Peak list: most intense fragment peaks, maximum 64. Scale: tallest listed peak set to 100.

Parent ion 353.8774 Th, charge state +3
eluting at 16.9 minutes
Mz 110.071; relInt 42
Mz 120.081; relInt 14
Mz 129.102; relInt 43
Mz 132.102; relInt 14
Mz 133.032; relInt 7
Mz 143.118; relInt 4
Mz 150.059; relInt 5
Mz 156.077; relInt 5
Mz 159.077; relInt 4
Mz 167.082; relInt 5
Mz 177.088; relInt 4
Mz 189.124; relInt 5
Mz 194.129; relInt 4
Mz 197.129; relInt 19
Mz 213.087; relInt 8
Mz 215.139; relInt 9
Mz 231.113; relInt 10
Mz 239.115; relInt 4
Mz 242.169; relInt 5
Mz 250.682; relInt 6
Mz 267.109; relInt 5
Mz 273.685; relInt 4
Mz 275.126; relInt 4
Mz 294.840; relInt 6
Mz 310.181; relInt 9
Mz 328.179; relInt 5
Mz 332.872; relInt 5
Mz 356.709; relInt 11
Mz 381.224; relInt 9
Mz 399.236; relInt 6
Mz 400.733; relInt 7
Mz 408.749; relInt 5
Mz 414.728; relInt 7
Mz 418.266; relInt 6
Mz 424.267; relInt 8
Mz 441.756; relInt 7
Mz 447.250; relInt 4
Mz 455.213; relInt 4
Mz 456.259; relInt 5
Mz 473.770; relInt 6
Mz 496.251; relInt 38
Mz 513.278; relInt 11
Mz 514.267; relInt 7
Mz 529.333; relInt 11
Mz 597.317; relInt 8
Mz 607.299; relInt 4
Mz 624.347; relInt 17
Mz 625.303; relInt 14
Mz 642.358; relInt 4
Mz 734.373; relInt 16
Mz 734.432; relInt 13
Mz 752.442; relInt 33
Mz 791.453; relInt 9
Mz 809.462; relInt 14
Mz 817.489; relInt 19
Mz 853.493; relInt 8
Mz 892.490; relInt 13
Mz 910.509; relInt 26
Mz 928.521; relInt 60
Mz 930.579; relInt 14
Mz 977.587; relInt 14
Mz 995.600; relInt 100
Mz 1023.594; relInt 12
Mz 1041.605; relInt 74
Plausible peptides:
1. EIRDKKTGL [99%]
Mods: none
Molecular formula: C45H82N14O15
Calculated monoisotopic mass: 1058.6084 Da
Precursor mass error: +1.8 ppm
Intensity explained: 34%
Bond coverage: 7 of 8
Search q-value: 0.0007
From protein: DNA repair protein RAD50 (RAD50, Q92878)
Position in protein: 431-439
Observed mass: 1058.610 Da
Residues whose order the peaks leave open: K6-T7
Matched peaks: {"928.52": "b8", "496.25": "b4-H2O", "752.44": "b6-H2O", "910.51": "b8-H2O", "817.49": "y7", "624.35": "b5-H2O", "132.10": "y1", "930.58": "y8", "529.33": "y5-NH3", "381.22": "b3-H2O", "215.14": "a2", "853.49": "b7-H2O", "514.27": "b4", "400.73": "y7-NH3^2", "399.24": "b3", "418.27": "y4", "189.12": "y2", "642.36": "b5", "273.69": "y5^2"}

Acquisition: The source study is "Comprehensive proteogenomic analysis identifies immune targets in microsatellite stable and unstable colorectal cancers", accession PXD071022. The sample originates from Homo sapiens. Experimental condition: material: primary tumor tissue (colon); clinical group: colorectal signet ring cell carcinoma; extract: HLA class I peptides (W6/32 immunoprecipitation). Undigested sample; no protease applied. Mass spectrometer used: Orbitrap Ascend.